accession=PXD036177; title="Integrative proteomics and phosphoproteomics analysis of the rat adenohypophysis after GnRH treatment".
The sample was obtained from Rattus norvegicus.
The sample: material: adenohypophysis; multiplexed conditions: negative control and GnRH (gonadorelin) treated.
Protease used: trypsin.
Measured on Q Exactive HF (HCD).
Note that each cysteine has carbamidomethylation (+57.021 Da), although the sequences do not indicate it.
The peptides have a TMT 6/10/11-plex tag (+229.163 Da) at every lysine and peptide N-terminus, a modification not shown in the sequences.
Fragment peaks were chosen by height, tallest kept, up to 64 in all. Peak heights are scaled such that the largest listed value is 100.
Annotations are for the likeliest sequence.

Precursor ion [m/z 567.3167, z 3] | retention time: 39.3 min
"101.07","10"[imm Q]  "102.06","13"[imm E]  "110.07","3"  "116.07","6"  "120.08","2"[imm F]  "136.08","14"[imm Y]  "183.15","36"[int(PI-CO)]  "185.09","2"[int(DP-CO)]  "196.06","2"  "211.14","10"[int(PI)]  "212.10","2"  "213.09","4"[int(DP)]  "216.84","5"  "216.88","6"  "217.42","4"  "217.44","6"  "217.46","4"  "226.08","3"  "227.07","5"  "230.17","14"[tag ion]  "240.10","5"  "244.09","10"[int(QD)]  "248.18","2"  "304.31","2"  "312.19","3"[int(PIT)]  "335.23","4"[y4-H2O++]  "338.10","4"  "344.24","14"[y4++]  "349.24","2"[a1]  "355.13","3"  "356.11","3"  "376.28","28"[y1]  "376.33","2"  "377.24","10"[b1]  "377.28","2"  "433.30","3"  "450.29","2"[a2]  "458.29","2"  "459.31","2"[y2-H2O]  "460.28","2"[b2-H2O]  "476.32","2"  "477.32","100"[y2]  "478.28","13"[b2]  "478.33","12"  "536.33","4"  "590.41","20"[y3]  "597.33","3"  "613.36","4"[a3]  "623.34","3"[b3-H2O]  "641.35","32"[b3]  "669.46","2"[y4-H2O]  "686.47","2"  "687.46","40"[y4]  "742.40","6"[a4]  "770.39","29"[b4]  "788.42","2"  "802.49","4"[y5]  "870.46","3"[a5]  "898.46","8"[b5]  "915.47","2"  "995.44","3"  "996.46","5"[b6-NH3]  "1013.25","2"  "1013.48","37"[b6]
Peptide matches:
* FTYEQDPITK [secure]
Mods: only the fixed ones
Formula: C73[13C]8H124N14[15N]2O23
Monoisotopic mass: 1698.9234 Da
Cleavages seen: 9 of 9
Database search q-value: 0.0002
Residues the ladder does not order: none